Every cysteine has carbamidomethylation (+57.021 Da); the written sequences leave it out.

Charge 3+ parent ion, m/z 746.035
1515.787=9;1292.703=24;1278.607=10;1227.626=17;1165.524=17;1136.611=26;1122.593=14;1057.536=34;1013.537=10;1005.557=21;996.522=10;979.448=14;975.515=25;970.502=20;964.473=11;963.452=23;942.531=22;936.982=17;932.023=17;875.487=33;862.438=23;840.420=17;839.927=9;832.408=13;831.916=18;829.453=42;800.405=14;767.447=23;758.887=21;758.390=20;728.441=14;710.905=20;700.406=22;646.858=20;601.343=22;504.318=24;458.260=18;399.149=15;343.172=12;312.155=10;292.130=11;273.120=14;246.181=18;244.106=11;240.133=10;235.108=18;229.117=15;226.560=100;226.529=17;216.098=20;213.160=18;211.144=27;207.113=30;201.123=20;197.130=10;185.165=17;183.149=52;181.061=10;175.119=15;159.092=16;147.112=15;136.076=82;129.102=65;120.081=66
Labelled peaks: 120.081 (immonium F), 129.102 (y1-H2O), 136.076 (immonium Y), 147.112 (y1), 159.092 (immonium W), 216.098 (b2), 246.181 (y2), 273.120 (b3), 312.155 (PVD internal), 458.260 (y4), 758.390 (y13++), 758.887 (y13++ isotope), 832.408 (b14++), 839.927 (y14++), 1515.787 (y13)
Plausible peptides:
1. SQGWVYPVDEFLKNDPDVK - fairly confident, 90%
PTMs: none; Share of listed intensity explained: 28%; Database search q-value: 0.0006; Species: Fervidobacterium pennivorans

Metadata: Sample: Fervidobacterium pennivorans DSM 9078. Sample conditions: strain: DSM 9078; genome: CP003260. Digestion enzyme: trypsin. Instrument used: Orbitrap Exploris 480.